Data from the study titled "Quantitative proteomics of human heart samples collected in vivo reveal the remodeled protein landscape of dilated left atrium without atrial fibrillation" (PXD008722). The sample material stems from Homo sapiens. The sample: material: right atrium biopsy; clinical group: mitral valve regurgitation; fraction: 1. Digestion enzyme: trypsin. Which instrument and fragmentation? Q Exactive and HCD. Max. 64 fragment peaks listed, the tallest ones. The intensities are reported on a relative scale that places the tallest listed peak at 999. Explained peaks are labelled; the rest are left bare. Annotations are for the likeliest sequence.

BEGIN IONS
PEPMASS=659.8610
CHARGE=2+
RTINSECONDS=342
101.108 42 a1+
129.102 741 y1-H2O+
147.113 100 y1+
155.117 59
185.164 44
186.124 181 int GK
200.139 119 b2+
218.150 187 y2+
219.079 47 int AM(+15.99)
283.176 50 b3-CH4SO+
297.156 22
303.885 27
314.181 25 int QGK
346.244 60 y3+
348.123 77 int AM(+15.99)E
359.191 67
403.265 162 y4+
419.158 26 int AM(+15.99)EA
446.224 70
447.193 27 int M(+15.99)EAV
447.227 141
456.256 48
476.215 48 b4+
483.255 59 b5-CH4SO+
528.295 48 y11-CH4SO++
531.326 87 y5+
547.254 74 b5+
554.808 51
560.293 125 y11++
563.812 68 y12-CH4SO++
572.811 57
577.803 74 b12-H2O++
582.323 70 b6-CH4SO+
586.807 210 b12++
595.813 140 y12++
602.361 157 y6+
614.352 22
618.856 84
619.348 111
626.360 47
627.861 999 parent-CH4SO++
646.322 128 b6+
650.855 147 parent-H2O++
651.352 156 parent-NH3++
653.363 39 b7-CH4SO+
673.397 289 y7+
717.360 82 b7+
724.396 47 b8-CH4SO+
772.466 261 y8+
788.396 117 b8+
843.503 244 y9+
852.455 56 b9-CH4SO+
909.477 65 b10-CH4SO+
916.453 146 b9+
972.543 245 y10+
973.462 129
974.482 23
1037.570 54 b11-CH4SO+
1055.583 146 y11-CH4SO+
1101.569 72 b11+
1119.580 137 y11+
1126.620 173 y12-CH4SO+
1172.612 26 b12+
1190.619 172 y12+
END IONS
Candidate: KAM(+15.99)EAVAAQGKAK
Certainty: almost certain
Mods: oxidation on M3; Molecular formula: C55H99N17O18S; Theoretical neutral mass: 1317.7075 Da; Precursor error: -0.0 ppm; Cleavages seen: 12 of 12; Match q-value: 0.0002; Neutral mass: 1317.707 Da